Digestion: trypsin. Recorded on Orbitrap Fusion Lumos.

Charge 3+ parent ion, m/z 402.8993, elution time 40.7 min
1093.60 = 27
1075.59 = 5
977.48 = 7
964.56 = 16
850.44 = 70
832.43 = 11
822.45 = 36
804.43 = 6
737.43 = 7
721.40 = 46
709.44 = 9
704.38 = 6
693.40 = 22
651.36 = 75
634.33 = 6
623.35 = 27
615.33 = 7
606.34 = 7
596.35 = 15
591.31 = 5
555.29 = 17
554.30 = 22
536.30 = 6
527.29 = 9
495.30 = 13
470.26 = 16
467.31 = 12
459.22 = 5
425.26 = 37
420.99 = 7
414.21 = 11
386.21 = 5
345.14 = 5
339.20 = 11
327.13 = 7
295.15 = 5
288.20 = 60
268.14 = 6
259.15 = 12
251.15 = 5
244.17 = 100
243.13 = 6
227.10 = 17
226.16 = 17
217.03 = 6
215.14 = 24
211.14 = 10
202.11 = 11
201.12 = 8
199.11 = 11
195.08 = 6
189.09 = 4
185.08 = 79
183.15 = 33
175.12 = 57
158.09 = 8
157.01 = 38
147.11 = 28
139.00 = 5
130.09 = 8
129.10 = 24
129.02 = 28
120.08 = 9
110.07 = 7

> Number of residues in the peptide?
A total of 10 residues.

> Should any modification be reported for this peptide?
None.

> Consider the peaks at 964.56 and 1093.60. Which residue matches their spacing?
Peak-to-peak difference 129.04; matches glutamate (E), residue mass 129.04.

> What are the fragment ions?
- y1, 147.11
- y2, 244.17
- y4, 470.26
- y8, 964.56
- y9, 1093.60
- b2, 243.13
- b4, 527.29
- b6, 737.43
- y1-H2O, 129.10
- y1-NH3, 130.09
- y2-H2O, 226.16
- y9-H2O, 1075.59
- b5-H2O, 606.34
- a2, 215.14
- a6, 709.44
- internal EQR, 414.21
- internal QRPI, 495.30

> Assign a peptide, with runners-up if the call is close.
1. LEQRPIPEPK 99%

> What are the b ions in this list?
b2, b4 and b6.

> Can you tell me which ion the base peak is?
m/z 244.17 corresponds to y2, i.e. the last 2 residues (PK), charge 1+.

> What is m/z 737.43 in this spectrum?
m/z: 737.43 | Ion: b6 | Description: the first 6 residues (LEQRPI), charge 1+